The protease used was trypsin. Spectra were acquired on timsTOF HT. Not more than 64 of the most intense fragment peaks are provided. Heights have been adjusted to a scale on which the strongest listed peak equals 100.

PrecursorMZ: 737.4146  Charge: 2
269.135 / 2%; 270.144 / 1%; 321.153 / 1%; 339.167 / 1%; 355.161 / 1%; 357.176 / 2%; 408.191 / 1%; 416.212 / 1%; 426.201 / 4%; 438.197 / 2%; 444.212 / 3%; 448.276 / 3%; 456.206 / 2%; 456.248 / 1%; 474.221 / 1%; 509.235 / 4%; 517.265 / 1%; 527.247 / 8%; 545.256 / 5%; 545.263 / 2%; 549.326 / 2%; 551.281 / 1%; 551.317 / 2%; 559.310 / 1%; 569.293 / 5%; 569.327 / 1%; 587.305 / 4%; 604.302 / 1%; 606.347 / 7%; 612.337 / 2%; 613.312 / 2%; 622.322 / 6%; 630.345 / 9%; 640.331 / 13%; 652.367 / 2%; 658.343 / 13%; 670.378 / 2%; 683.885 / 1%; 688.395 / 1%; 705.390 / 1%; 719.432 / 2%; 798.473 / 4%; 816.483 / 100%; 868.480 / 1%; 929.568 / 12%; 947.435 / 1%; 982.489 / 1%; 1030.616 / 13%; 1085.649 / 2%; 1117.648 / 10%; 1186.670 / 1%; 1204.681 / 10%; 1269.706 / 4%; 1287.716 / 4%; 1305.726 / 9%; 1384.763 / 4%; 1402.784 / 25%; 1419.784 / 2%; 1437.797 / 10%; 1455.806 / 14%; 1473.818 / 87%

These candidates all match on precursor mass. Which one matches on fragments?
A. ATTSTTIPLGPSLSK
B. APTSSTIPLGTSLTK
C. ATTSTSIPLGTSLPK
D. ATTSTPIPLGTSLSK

Answer: B

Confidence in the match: near certain, 99%
Annotation: 816.483 is y8, 1473.818 is p, 1402.784 is y14, 658.343 is b7, 640.331 is b7-H2O, 1030.616 is y10, 929.568 is y9, 1117.648 is y11, 1204.681 is y12, 630.345 is a7, 1305.726 is y13, 527.247 is b6-H2O, 606.347 is y6, 545.256 is b6, 1384.763 is y14-H2O, 587.305 is int(PTSSTI), 1287.716 is y13-H2O, 798.473 is y8-H2O, 426.201 is b5-H2O, 444.212 is b5, 448.276 is y4, 357.176 is b4, 549.326 is y5, 719.432 is y7, 270.144 is b3, 339.167 is b4-H2O, 474.221 is int(PTSST), 456.248 is int(PLGTS), 569.327 is int(PLGTSL), 1186.670 is y12-H2O, 868.480 is b9, 416.212 is a5, 517.265 is a6